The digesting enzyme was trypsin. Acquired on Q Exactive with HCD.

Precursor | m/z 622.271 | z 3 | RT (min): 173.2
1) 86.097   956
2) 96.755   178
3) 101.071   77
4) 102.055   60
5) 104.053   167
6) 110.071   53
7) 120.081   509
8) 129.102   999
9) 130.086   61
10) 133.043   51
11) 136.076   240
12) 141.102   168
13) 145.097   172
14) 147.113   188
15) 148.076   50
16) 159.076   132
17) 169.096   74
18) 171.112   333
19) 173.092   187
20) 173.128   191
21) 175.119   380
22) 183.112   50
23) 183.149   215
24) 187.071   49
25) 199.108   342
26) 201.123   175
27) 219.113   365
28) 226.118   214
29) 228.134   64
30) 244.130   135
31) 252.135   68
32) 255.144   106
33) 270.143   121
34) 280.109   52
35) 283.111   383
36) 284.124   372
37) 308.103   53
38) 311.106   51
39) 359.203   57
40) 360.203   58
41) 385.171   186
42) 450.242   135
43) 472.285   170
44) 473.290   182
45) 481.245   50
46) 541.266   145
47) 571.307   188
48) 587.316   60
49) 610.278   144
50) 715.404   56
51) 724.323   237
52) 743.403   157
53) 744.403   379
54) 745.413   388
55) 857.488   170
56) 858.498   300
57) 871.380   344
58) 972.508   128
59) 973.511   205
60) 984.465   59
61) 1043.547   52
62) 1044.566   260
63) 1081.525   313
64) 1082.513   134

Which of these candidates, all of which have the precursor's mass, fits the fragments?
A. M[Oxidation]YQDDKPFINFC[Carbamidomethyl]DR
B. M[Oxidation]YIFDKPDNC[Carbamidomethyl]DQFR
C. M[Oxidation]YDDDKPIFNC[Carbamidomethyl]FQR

The answer is M[Oxidation]YDDDKPIFNC[Carbamidomethyl]FQR, option C. Matched b and y ions: 2 for A, 3 for B and 9 for C.

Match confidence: 99%
Peak assignments:
86.10 → immonium L/I
101.07 → immonium Q
104.05 → immonium M
120.08 → immonium F
133.04 → immonium C(cam)
136.08 → immonium Y
175.12 → y1
283.11 → a2
311.11 → b2
450.24 → y3
541.27 → y8++
610.28 → y4
724.32 → y5
871.38 → y6
984.47 → y7
1081.53 → y8
Another precursor seems to contribute: TPADLGVDISPR, charge 2, m/z 620.83; its peaks: b2 199.11, b3 270.14, y3 359.20, b4 385.17, y4 472.29, y5 587.32, y7 743.40